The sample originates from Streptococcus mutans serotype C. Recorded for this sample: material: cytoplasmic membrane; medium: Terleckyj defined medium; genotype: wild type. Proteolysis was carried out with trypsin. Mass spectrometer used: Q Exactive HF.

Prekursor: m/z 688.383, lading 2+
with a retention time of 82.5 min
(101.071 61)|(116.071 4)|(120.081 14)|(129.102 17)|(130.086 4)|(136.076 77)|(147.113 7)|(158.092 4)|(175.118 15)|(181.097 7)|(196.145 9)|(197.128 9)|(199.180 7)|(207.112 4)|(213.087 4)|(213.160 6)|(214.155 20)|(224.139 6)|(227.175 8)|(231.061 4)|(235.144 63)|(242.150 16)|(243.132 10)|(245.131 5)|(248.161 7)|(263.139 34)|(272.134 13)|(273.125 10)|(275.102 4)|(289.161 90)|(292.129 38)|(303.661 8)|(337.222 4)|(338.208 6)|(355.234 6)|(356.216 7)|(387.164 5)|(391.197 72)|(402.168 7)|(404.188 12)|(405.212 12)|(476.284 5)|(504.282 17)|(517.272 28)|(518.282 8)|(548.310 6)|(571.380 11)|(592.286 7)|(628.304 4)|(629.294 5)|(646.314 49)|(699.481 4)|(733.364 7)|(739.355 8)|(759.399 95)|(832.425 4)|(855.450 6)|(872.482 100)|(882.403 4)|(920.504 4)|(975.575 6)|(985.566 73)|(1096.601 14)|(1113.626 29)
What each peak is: 175.118 y1, 289.161 y2, 404.188 y3, 517.272 y4, 646.314 y5, 759.399 y6, 872.482 y7, 985.566 y8, 1113.626 y9, 263.139 b2, 391.197 b3, 504.282 b4, 158.092 y1-NH3, 272.134 y2-NH3, 387.164 y3-NH3, 628.304 y5-H2O, 629.294 y5-NH3, 855.450 y7-NH3, 1096.601 y9-NH3, 548.310 y9-H2O++, 245.131 b2-H2O, 235.144 a2, 476.284 a4, 199.180 internal II-CO, 214.155 internal QI-CO, 227.175 internal II, 242.150 internal QI, 243.132 internal LE, 292.129 internal YQ, 338.208 internal ILE-H2O, 355.234 internal QII, 356.216 internal ILE, 405.212 internal YQI, 101.071 Imm-Q, 136.076 Imm-Y
Plausible peptides:
#1 VYQIILEIDNR [99%]
PTMs: none
Molecular formula: C62H102N16O19
Theoretical neutral mass: 1374.7507 Da
Explained intensity: 84%
Bonds covered: 9 of 10
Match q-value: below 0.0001
Protein match: Alpha-1,4 glucan phosphorylase (IGS65_001035, A0AAX1K3M9)
Location: 371-381
Species: Streptococcus mutans
Observed mass: 1374.751 Da
Residues the ladder does not order: V1-Y2